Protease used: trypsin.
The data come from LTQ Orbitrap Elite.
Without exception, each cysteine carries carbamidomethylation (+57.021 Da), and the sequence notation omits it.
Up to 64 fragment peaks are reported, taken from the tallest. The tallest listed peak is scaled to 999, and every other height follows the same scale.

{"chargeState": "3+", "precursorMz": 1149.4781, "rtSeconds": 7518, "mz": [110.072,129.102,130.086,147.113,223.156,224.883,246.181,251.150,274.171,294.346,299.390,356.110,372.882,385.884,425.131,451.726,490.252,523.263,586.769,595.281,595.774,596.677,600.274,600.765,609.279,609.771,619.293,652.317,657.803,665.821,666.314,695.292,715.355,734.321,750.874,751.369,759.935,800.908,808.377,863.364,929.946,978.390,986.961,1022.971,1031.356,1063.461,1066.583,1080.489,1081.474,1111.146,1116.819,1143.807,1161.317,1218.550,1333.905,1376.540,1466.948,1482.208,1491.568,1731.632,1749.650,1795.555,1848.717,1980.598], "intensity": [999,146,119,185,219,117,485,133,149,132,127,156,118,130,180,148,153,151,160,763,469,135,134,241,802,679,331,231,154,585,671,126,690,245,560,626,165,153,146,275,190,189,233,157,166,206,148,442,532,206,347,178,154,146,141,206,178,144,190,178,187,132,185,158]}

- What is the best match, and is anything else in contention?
  CGSGPVHISGQHLVAVEEDAES(+79.97)EDEDEEDVK
Probability correct: 0.99

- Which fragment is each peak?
  110.072 = imm(H), 129.102 = y_1-H2O, 130.086 = y_1-NH3, 147.113 = y_1, 223.156 = internal-HI-CO, 246.181 = y_2, 251.150 = internal-HI, 490.252 = y_4, 600.274 = b_12-H2O++, 600.765 = b_12-NH3++, 609.279 = b_12++, 619.293 = y_5, 665.821 = b_13++, 695.292 = b_7, 715.355 = b_14++, 734.321 = y_6, 750.874 = b_15++, 808.377 = b_8, 863.364 = y_7, 978.390 = y_8, 986.961 = b_19++, 1063.461 = b_11-NH3, 1080.489 = b_11, 1116.819 = prec-H3PO4+++, 1143.807 = prec-NH3+++, 1376.540 = y_12-H3PO4, 1491.568 = y_13-H3PO4, 1749.650 = y_15-H3PO4, 1848.717 = y_16-H3PO4

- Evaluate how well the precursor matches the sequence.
  Using the theoretical m/z of 1149.4786, one obtains an error of -0.5 ppm.